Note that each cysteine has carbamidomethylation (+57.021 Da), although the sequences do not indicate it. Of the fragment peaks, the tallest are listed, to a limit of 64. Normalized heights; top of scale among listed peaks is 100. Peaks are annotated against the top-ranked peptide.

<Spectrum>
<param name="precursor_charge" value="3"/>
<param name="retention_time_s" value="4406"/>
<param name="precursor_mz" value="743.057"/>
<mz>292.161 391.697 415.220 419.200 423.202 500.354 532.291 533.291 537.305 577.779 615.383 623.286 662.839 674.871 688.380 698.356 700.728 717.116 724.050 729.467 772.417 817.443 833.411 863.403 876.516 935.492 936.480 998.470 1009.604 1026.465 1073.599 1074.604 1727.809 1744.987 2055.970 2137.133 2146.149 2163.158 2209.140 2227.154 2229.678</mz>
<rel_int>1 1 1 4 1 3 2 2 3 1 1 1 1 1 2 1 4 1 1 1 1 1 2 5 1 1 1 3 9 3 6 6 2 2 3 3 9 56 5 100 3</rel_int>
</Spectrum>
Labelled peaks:
500.354: y4
615.383: y5
1073.599: y9
537.305: y9^2
419.200: b3
532.291: b4
863.403: b7
1026.465: b8
577.779: b9^2
1727.809: b14
1009.604: y9-CH4SO
698.356: b6-H2O
423.202: b7-H2O^2
998.470: a8
2227.154: precursor
1074.604: y9 iso1
Putative peptide: RFDLPSM[Oxidation]YKPTM[Oxidation]LDLVLR (confidence 0.90)
PTMs: oxidation on M7 and oxidation on M12 | Elemental formula: C100H163N25O28S2 | Monoisotopic mass: 2226.1541 Da | Matched intensity: 58% | Backbone bonds with an ion: 7 of 17 | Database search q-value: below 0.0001 | Stretches of unproven order: R1-D3, P5-M7, P10-L13, L15-R18

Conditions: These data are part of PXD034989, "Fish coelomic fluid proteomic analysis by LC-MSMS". Peptides were generated by digestion with trypsin. MS used: timsTOF Pro.